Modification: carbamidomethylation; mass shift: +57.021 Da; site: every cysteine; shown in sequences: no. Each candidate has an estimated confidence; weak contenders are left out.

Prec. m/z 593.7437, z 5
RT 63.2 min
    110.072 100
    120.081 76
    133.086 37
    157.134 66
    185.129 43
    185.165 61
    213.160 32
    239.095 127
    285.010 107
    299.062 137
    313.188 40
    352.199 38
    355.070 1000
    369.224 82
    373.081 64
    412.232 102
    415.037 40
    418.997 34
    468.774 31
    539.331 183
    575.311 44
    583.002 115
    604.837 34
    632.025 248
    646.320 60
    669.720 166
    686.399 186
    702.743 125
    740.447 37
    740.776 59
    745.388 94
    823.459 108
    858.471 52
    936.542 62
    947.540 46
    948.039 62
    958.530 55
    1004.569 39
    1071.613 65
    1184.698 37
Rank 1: ALQFADVIVLFGARLNWILHFGLPPR selected as M+1 0.85; another sequence or form 0.15
Mods: none; Chemical formula: C144H219N37O31; Calculated mass: 2962.6698 Da; Backbone bonds with an ion: 13 of 25; Protein's organism: Homo sapiens; Order not fixed by the main ion series: A1-L2, F4-D6, G12-I18, G22-L23, P24-R26
Peak labels: {"110.072": "imm(H)", "120.081": "imm(F)", "157.134": "a2", "185.129": "b2", "185.165": "VI-CO internal", "213.160": "VI internal", "313.188": "b3", "352.199": "y3-NH3", "369.224": "y3", "412.232": "y7++", "468.774": "y8++", "539.331": "y5", "583.002": "y15+++", "632.025": "y16+++", "646.320": "b6", "669.720": "y17+++", "686.399": "y6", "702.743": "y18+++", "745.388": "b7", "823.459": "y7", "858.471": "b8", "936.542": "y8", "947.540": "y16++", "948.039": "y16++ M+1"}

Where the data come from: Biological source: Homo sapiens. Proteolytic enzyme: trypsin. Fragmentation: HCD.